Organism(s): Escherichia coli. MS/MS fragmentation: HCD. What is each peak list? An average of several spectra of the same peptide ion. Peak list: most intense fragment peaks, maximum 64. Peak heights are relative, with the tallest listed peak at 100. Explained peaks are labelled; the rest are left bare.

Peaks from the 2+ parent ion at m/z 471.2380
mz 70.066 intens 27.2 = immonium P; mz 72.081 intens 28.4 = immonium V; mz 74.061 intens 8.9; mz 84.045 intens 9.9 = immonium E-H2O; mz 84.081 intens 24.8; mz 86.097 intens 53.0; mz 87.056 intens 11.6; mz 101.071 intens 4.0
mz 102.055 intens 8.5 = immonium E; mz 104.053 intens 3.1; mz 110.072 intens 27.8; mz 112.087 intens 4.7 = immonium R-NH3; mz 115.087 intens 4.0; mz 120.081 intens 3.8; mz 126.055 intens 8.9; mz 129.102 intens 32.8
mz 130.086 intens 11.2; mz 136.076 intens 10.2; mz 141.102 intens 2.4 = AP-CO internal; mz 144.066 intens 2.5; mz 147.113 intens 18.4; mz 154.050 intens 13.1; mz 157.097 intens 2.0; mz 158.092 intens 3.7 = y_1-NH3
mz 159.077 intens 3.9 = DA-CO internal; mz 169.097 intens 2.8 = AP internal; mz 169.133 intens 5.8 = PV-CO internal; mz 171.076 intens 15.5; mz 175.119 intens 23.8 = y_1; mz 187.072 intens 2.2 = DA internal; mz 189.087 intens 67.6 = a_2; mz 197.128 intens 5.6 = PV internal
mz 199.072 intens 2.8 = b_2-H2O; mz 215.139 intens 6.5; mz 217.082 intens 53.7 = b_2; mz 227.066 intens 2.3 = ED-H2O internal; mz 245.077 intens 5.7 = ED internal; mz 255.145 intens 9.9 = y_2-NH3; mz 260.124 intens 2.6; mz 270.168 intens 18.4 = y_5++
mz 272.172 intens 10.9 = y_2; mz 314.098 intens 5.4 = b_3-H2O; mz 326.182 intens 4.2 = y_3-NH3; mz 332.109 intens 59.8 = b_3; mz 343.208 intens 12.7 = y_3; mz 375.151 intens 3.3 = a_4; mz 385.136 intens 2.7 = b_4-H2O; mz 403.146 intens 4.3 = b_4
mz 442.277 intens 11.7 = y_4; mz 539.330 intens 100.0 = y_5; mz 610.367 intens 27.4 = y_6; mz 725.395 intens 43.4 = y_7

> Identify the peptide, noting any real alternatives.
SEDAPVAPR
Conf.: confident, 99%

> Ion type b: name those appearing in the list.
b2, b3 and b4.

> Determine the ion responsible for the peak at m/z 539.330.
The ion y_5 gives the peak at m/z 539.330; it corresponds to the last 5 residues (PVAPR), charge 1+.